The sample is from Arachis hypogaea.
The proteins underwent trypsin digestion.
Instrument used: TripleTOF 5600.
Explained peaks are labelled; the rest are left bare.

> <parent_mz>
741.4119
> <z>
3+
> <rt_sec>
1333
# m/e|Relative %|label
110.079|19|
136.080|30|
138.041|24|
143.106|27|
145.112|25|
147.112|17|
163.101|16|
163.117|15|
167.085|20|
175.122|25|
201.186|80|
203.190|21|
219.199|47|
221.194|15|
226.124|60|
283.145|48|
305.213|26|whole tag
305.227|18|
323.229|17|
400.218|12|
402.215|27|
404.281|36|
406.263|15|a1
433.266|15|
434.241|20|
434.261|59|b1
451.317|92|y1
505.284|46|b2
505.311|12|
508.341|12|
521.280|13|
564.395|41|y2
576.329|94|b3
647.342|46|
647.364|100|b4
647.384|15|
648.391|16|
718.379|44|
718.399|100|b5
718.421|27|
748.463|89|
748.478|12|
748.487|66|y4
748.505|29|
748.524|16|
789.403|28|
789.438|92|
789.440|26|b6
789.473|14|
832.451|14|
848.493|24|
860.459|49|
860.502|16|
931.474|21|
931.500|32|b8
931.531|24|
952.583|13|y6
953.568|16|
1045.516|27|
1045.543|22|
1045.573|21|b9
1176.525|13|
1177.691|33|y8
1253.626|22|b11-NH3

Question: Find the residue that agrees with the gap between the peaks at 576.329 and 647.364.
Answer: A residue mass of 71.037, that of alanine (A), matches the observed gap of 71.035.

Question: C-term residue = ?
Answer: Residue: lysine (K).

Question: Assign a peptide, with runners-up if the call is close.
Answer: [iTRAQ8plex]-EAAAAAAANPQGFPSLK[iTRAQ8plex]
Confidence: 99%

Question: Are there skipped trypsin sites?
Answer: Zero missed sites.

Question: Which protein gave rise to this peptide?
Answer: Uncharacterized protein (Ahy_B03g062304, A0A444ZTU3), residues 24 to 40.